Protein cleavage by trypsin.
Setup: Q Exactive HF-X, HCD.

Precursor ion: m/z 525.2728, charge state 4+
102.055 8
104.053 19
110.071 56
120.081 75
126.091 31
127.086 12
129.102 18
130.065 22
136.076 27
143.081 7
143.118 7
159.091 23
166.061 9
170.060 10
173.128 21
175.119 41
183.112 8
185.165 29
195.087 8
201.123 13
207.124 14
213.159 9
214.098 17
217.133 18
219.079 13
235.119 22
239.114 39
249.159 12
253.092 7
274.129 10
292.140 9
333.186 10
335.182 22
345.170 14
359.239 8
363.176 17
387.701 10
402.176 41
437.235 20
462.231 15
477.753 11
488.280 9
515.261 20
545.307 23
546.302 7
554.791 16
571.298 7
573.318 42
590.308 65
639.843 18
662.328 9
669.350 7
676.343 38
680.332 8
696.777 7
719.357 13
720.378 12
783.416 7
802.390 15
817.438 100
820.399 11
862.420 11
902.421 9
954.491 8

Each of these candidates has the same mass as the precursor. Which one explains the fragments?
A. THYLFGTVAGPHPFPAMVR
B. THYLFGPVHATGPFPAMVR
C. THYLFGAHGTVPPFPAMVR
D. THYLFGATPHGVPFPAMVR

Final answer: A, THYLFGTVAGPHPFPAMVR. Series b and y, matched ions: 15 for A, 9 for B, 9 for C and 9 for D.

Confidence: 99%
Assigned peaks: {"imm M": 104.053, "imm H": 110.071, "imm F": 120.081, "imm Y": 136.076, "internal TV-CO": 173.128, "y(1)": 175.119, "internal TV-H2O": 183.112, "internal TV": 201.123, "internal PH-CO": 207.124, "internal PH": 235.119, "b(2)": 239.114, "internal GPH": 292.140, "internal AGPH": 363.176, "b(3)": 402.176, "y(8)++": 477.753, "b(4)": 515.261, "y(10)++": 554.791, "y(5)": 573.318, "y(11)++": 590.308, "y(12)++": 639.843, "b(5)": 662.328, "b(6)": 719.357, "y(6)": 720.378, "b(7)-H2O": 802.390, "y(7)": 817.438, "b(7)": 820.399, "y(8)": 954.491}